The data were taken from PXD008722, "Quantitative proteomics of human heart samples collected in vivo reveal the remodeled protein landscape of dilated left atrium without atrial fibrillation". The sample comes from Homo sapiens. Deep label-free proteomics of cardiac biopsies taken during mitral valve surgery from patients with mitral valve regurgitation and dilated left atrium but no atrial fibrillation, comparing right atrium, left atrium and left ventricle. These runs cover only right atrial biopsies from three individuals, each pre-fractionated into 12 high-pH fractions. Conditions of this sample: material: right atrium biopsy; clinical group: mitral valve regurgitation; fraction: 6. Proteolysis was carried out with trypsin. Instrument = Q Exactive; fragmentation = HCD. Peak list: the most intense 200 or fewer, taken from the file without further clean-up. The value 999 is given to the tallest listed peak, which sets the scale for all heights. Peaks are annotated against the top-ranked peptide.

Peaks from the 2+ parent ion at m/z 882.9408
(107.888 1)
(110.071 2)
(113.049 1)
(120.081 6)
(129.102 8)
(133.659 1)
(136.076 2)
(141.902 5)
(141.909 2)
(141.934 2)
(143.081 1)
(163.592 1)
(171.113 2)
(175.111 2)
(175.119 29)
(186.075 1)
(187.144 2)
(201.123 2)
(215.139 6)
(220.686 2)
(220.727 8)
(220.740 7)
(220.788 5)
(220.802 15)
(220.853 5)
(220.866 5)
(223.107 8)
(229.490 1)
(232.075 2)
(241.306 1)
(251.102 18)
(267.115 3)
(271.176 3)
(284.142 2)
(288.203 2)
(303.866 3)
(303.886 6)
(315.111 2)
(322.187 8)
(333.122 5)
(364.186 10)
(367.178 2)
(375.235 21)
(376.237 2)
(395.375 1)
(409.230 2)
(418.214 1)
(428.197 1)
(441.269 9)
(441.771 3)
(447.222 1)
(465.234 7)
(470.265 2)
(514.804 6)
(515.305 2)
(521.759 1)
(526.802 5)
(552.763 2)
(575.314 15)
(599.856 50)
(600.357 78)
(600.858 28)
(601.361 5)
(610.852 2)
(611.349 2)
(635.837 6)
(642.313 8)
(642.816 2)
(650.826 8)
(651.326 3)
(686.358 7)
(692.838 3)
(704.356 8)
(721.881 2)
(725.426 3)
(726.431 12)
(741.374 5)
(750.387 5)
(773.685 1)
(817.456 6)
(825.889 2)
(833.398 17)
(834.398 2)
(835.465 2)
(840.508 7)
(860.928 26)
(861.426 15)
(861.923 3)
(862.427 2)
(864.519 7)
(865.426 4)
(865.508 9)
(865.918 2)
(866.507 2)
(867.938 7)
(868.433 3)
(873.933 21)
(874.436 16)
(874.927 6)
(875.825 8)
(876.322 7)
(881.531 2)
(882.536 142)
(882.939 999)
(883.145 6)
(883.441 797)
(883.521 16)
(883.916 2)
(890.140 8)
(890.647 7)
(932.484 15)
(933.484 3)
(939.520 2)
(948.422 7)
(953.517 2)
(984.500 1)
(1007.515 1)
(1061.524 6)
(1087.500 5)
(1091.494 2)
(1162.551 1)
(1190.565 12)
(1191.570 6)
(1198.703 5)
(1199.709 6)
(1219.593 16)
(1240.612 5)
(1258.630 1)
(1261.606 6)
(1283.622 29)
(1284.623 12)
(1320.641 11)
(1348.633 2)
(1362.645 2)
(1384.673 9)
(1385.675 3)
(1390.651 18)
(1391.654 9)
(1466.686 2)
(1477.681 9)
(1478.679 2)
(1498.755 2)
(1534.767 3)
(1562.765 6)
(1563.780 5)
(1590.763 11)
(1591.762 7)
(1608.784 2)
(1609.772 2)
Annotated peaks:
882.939  prec++
883.441  prec++ iso1
175.119  y1
1283.622  y11-NH3
375.235  y3
873.933  prec-H2O++
1390.651  b12
251.102  b2
833.398  y7
874.436  prec-H2O++ iso1
575.314  y5
932.484  b8
1284.623  y11-NH3 iso1
1190.565  b10
1590.763  b14
364.186  b3
1384.673  y12-NH3
1477.681  b13
1391.654  b12 iso1
704.356  y6
642.313  y11-NH3++
223.107  a2
650.826  y11++
1591.762  b14 iso1
948.422  y8
465.234  b4
817.456  b7
1061.524  b9
1191.570  b10 iso1
1562.765  a14
1261.606  b11
215.139  int LT
1087.500  y9-NH3
1563.780  a14 iso1
271.176  y2-NH3
1385.675  y12-NH3 iso1
651.326  y11++ iso1
692.838  y12-NH3++
933.484  b8 iso1
834.398  y7 iso1
409.230  b7++
288.203  y2
1478.679  b13 iso1
376.237  y3 iso1
552.763  y9++
187.144  int LT-CO
1362.645  a12
136.076  Y immonium
642.816  y11-NH3++ iso1
201.123  int SL
447.222  b4-H2O
Assignment: SYLTPVRDEEAESLR
Confidence: 0.99
Mods: none | Error: -1.1 ppm | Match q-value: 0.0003 | Species: Homo sapiens | Observed mass: 1763.867 Da